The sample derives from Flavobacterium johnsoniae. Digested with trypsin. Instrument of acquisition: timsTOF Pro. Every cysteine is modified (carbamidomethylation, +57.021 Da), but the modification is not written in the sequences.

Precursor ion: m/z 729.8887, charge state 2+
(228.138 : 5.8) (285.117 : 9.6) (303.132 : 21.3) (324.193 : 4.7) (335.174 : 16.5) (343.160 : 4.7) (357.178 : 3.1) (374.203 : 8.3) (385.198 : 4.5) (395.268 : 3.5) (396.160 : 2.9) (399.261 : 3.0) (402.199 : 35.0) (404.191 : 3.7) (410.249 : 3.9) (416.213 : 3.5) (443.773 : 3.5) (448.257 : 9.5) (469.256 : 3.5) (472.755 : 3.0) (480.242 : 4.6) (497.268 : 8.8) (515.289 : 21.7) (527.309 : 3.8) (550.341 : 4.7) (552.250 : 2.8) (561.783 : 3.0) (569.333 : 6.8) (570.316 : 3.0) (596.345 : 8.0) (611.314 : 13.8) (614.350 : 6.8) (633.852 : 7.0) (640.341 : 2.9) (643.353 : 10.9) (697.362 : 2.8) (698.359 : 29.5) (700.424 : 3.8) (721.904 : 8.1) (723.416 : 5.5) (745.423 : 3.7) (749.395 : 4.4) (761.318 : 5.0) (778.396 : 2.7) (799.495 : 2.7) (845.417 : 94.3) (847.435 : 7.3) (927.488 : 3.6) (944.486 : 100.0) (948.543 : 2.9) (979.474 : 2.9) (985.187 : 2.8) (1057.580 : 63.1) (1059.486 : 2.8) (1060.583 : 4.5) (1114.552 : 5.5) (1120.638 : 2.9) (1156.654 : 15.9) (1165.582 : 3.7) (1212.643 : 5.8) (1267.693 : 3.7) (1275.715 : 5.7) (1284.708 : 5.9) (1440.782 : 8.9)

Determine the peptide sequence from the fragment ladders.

Precursor m/z 729.8887 at 2+ works out to 1457.763 Da neutral mass.

Here is the y series, read from the C-terminus and starting from water plus a proton (19.018):
y(n) 335.174: +316.156 = a gap of unknown composition
y(n) 448.257: +113.083 = L/I
y(n) 611.314: +163.057 = Y
y(n) 698.359: +87.045 = S
y(n) 845.417: +147.058 = F
y(n) 944.486: +99.069 = V
y(n) 1057.580: +113.094 = L/I
y(n) 1156.654: +99.074 = V
y(n) 1284.708: +128.054 = Q
Delta mass, final y ion to intact peptide (MH+): 174.06 = a mass that would fit S + S

b ions read from the N-terminal end; the starting point is a proton (1.007):
b(n) 303.132: +302.125 = a gap of unknown composition
b(n) 402.199: +99.067 = V
b(n) 515.289: +113.090 = L/I
b(n) 614.350: +99.061 = V

Combined: {174.06}QVLVFSYL{316.156}. These steps give only the mass of each gap. Mass does not tell L from I, so L stands for either.

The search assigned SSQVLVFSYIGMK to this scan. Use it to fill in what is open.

The gap of 174.06 is SS, calculated 174.064.
The gap of 316.156 is GMK, calculated 316.157.
The peptide's calculated mass is 1457.759 Da.

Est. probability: 0.99
Assignments:
y8: 944.486
y7: 845.417
y9: 1057.580
b4: 402.199
y6: 698.359
b5: 515.289
b3: 303.132
y3: 335.174
y10: 1156.654
y5: 611.314
b3-H2O: 285.117
y4: 448.257
b5-H2O: 497.268
a4: 374.203
b6-H2O: 596.345
y11-H2O(2+): 633.852
b6: 614.350
y11: 1284.708
y11-NH3: 1267.693
y8(2+): 472.755
y10-NH3(2+): 570.316